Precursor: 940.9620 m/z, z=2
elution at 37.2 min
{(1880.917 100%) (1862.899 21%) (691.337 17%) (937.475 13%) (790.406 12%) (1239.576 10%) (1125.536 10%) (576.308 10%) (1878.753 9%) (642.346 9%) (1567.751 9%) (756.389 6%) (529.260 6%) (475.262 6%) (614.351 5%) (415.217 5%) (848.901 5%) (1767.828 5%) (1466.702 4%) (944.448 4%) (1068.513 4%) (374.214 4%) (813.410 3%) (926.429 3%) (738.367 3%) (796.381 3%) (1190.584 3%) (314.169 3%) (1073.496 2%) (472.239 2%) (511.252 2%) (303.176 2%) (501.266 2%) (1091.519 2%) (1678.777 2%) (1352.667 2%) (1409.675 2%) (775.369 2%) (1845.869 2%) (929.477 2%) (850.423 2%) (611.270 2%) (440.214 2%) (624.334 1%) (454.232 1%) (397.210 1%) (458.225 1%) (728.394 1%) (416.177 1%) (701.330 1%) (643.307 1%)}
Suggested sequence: IAETGGLNGMFVDTTAQR, 99%
Modified residues: none
Molecular formula: C79H129N23O28S
Intensity explained: 85%
Bonds covered: 16 of 17
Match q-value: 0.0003
Taxon: Caulobacter vibrioides
Measured neutral mass: 1879.909 Da
Peptide ends: one end was not made by the enzyme
Peaks accounted for:
1880.917 → parent
691.337 → y6
937.475 → y8
790.406 → y7
1239.576 → y11
1125.536 → y10
576.308 → y5
642.346 → b7
1567.751 → y15
756.389 → b8
529.260 → b6
475.262 → y4
614.351 → a7
415.217 → b4
848.901 → y16++
1767.828 → y17
1466.702 → y14
944.448 → b10
1068.513 → y9
374.214 → y3
813.410 → b9
796.381 → b9-NH3
1190.584 → b12
314.169 → b3
472.239 → b5
511.252 → b6-H2O
303.176 → y2
501.266 → a6
1091.519 → b11
1678.777 → y16-H2O
1352.667 → y12
1409.675 → y13
775.369 → y15-H2O++
624.334 → b7-H2O
454.232 → b5-H2O
397.210 → b4-H2O
728.394 → a8

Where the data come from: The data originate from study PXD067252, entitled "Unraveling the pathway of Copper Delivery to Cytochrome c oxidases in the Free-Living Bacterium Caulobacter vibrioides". The sample was prepared from Caulobacter vibrioides NA1000. Experimental condition: strain: NA1000; material: whole cells. Proteolysis: trypsin. The instrument in this experiment was timsTOF Pro.